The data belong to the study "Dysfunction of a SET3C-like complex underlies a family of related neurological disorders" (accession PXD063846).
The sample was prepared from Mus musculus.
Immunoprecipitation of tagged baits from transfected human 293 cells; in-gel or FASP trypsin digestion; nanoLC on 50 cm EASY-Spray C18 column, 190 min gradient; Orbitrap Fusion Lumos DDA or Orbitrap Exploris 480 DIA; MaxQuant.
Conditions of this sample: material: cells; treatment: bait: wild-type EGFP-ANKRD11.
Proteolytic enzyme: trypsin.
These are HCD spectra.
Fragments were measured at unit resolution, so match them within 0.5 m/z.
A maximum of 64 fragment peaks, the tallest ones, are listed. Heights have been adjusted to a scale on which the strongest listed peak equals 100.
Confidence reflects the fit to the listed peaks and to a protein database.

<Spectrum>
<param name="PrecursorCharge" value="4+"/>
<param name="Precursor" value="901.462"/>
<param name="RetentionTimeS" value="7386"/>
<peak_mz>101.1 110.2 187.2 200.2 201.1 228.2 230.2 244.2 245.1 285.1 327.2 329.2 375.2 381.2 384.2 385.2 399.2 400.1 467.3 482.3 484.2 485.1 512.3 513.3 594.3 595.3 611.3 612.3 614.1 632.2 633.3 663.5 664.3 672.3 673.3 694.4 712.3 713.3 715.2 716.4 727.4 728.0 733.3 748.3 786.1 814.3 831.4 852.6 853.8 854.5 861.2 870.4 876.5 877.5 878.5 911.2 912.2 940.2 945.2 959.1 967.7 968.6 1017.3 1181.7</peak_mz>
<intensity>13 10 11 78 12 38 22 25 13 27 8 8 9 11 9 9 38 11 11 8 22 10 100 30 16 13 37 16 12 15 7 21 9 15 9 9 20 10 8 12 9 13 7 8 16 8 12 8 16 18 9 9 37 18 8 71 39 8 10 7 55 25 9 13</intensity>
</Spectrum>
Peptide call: [+57.0215]-AVGNIVTGTDEQTQVVLNC[+57.0215]DALSHFPALLTHPK
Posterior probability: 75%
Observed mass: 3601.819 Da
Identified fragments:
mz,ion
244.2,y2+
381.2,y3+
482.3,y4+
595.3,y5+
876.5,y8+
716.4,y13++
911.2,y16++
967.7,y17++
1017.3,y18++
228.2,b2+
285.1,b3+
399.2,b4+
512.3,b5+
611.3,b6+
712.3,b7+
870.4,b9+
594.3,b6-NH3+
694.4,b7-H2O+
852.6,b9-H2O+
101.1,a1+
200.2,a2+
484.2,a5+
110.2,Imm-H
400.1,b4+ 13C
513.3,b5+ 13C
612.3,b6+ 13C
713.3,b7+ 13C
877.5,y8+ 13C